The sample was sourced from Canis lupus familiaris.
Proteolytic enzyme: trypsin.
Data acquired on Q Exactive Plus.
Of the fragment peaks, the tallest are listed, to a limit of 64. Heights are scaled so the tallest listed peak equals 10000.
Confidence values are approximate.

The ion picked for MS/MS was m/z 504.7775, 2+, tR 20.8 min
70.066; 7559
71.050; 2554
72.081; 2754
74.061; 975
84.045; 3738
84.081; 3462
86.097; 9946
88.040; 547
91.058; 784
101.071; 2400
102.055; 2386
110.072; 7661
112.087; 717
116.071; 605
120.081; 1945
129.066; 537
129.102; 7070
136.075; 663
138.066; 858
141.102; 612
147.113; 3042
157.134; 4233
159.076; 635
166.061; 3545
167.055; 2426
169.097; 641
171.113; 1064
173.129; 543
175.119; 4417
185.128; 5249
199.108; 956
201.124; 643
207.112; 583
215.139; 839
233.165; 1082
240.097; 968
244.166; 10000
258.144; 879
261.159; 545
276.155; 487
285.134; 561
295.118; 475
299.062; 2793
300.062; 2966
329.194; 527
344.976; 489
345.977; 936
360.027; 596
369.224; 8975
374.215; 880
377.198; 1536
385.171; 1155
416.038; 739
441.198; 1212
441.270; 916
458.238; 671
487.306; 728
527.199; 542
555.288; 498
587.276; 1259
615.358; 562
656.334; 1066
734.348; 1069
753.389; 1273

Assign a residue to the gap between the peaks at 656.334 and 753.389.
Gap of 97.055 observed, consistent with residue mass 97.053 for proline (P).

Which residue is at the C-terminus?
Arginine, R.

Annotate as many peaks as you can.
y1 175.119, y3 369.224, y5 555.288, y6 656.334, y7 753.389, y7^2 377.198, b2 185.128, a2 157.134, internal-PTAD 385.171, P immonium 70.066, T immonium 74.061, L/I immonium 86.097, D immonium 88.040, R-17 immonium 112.087

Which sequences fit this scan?
ALAPTADPPR 0.99

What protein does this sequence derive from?
Drebrin (PDLIM7, A0A8C0M6F0), residues 94 to 103 (other genes whose proteins hold it: 1).

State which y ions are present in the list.
y1, y3, y5, y6 and y7.

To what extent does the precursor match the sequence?
The m/z calculates to 504.7773, so the error is +0.4 ppm.

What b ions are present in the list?
b2.